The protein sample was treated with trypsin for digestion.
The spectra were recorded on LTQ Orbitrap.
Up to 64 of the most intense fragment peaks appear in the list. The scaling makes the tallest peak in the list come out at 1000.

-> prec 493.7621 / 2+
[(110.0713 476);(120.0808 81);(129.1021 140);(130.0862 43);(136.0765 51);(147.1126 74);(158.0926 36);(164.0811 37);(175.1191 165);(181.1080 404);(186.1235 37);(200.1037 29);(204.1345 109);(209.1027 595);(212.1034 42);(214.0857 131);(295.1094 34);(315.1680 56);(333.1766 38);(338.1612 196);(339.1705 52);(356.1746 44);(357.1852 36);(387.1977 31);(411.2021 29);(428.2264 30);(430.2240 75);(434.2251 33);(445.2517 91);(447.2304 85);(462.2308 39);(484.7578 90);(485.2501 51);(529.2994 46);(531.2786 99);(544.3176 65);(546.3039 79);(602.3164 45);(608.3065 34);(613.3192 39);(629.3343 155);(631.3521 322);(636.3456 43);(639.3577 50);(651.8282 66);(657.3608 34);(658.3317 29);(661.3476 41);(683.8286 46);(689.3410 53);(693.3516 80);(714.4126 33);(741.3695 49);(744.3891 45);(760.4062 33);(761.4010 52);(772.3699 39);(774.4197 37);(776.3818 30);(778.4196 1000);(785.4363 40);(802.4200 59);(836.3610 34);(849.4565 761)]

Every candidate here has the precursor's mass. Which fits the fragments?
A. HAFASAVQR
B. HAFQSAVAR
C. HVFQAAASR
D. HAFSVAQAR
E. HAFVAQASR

Option: D; peptide: HAFSVAQAR. The b and y ions that match come to 6 for A, 7 for B, 2 for C, 9 for D and 6 for E.

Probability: 0.99
Explained peaks:
| m/z | ion |
|---|---|
| 110.0713 | imm(H) |
| 120.0808 | imm(F) |
| 158.0926 | y1-NH3 |
| 175.1191 | y1 |
| 181.1080 | a2 |
| 200.1037 | int(AQ) |
| 209.1027 | b2 |
| 338.1612 | b3-H2O |
| 356.1746 | b3 |
| 357.1852 | y3-NH3 |
| 428.2264 | y4-NH3 |
| 445.2517 | y4 |
| 484.7578 | prec-H2O²⁺ |
| 485.2501 | prec-NH3²⁺ |
| 544.3176 | y5 |
| 631.3521 | y6 |
| 741.3695 | b7 |
| 760.4062 | y7-H2O |
| 761.4010 | y7-NH3 |
| 778.4196 | y7 |
| 849.4565 | y8 |